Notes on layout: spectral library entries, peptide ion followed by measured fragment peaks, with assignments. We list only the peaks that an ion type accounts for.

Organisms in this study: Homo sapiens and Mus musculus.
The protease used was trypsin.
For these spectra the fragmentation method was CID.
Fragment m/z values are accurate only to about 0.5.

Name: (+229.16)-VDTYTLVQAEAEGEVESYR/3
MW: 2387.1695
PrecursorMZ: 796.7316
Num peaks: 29
329.2 151 b1
338.2 203 y2
425.2 601 y3
554.2 680 y4
555.3 203 y4 M+1
610.9 458 b9^2+
653.3 320 y5
675.6 999 b10^2+
708.4 96 b4
710.9 810 b11^2+
775.4 581 b12^2+
781.3 225 y14-18^2+ or a5
821.4 145 y7-18
839.3 691 y7
840.4 213 y7 M+1
859.6 169 b14-18^2+
868.4 551 b14^2+
918.0 779 b15^2+
922.4 438 b6 or y16^2+
968.4 408 y8
982.7 555 b16^2+
1021.5 903 b7
1022.7 294 b7 M+1
1039.5 293 y9
1098.8 305 b18-18^2+
1149.7 185 b8
1220.7 181 b9
1221.6 140 b9 M+1
1349.8 157 b10
Confidence: almost certain

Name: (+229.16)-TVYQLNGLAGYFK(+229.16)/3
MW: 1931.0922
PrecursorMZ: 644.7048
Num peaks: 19
376.3 395 y1
377.5 87 y1 M+1
493.2 89 y7^2+
503.2 110 b7^2+
523.4 805 y2
524.4 185 y2 M+1
550.2 84 y8^2+
560.0 920 b8^2+
586.5 98 b9-18^2+
595.5 865 b9^2+
623.9 999 b10^2+
686.4 150 y3
705.6 878 b11^2+
743.4 419 y4
744.3 191 y4 M+1
778.9 177 b12^2+
834.5 62 b5
948.6 47 b6
1118.8 55 b8
Confidence: almost certain

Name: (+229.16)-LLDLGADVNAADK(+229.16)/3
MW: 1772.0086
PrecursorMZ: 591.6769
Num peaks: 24
376.3 170 y1
406.8 44 b6^2+
464.4 105 b7^2+
491.3 364 y2
492.3 28 y2 M+1
513.9 235 b8^2+
544.4 33 y3-18
562.5 411 y3
571.1 111 b9^2+
585.8 83 p-18^3+
606.5 999 b10^2+
633.3 132 y4
641.9 335 b11^2+
684.5 41 b4
690.5 21 b12-18^2+
699.5 68 b12^2+
730.4 22 y5-17
741.3 22 b5
747.4 160 y5
748.4 20 y5 M+1
812.4 56 b6
927.6 161 b7
928.5 22 b7 M+1
1026.6 93 b8
Confidence: almost certain

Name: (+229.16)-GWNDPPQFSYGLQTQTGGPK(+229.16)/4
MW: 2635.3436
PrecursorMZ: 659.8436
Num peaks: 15
237.5 219 y2^2+ or b2^2+
376.3 192 y1
473.3 645 y2
530.4 195 y3
688.4 200 y5
690.2 382 y11^2+
702.3 999 b4
733.6 236 y12^2+
740.2 180 b11^2+
807.1 189 y13^2+
860.7 157 b13^2+
902.0 155 b14-18^2+
919.7 129 y15^2+
968.1 139 y16^2+
1024.7 174 b7
Confidence: almost certain

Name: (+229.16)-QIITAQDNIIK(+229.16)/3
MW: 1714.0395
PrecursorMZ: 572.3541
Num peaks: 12
369.9 23 b5-18^2+
376.3 228 y1
442.7 33 b6^2+
489.3 589 y2
490.3 40 y2 M+1
500.3 32 b7^2+
602.4 33 y3
613.9 999 b9^2+
670.4 107 b10^2+ or y10-18^2+
685.5 34 b4
756.6 54 b5
884.5 23 b6
Confidence: almost certain

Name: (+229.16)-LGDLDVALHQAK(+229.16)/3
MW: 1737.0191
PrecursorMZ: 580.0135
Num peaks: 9
376.4 348 y1
447.2 999 y2 or y10^3+
498.7 187 y7^2+
515.3 184 b3
646.3 661 b10^2+
712.5 246 y4
743.5 532 b5
744.5 110 b5 M+1
1026.7 692 b8
Confidence: almost certain